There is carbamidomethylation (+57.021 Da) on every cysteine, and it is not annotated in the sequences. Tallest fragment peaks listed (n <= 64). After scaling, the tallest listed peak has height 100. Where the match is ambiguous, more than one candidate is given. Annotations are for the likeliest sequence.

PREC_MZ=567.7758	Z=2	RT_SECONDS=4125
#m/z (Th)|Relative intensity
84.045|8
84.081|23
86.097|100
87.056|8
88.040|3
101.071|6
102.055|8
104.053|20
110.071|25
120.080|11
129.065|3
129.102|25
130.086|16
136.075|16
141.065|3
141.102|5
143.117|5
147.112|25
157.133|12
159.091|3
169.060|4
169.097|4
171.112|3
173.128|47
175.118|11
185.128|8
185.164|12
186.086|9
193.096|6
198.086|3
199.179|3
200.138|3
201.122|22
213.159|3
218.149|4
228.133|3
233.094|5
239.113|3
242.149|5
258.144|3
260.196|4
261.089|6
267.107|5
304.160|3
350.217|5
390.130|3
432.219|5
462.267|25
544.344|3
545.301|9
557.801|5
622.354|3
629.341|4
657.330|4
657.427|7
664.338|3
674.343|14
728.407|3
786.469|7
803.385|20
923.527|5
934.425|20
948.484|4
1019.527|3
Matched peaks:
175.118,y1+ +R
304.160,y2+ +E
432.219,y3+ +Q
545.301,y4+ +I
674.343,y5+ +E
803.385,y6+ +E
934.425,y7+ +M
201.122,b2+ +SL
173.128,a2+
233.094,int. ME-CO
242.149,int. IQ
261.089,int. ME
390.130,int. MEE
84.045,imm(E-H2O)
86.097,imm(L/I)
101.071,imm(Q)
102.055,imm(E)
104.053,imm(M)
Proposed peptides: {"SLMEEIQER": "99%"}
Formula: C46H79N13O18S | Calculated monoisotopic mass: 1133.5387 Da | Explained intensity: 48% | Protein match: Echinoderm microtubule-associated protein-like 4 (LOC115597163, A0A671XXX1) | Location: 131-139
Probable co-eluting peptide: LVHELGLNLK (2+, m/z 568.34): y1+ 147.112, b2+ 213.159, y2+ 260.196, b3+ 350.217, y5+ 544.344, y6+ 657.427, y7+ 786.469, y8+ 923.527

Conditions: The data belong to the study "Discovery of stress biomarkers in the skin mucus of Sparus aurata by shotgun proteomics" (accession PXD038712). Source species: Sparus aurata. The enzyme used for digestion was trypsin. The peptides were measured on Q Exactive.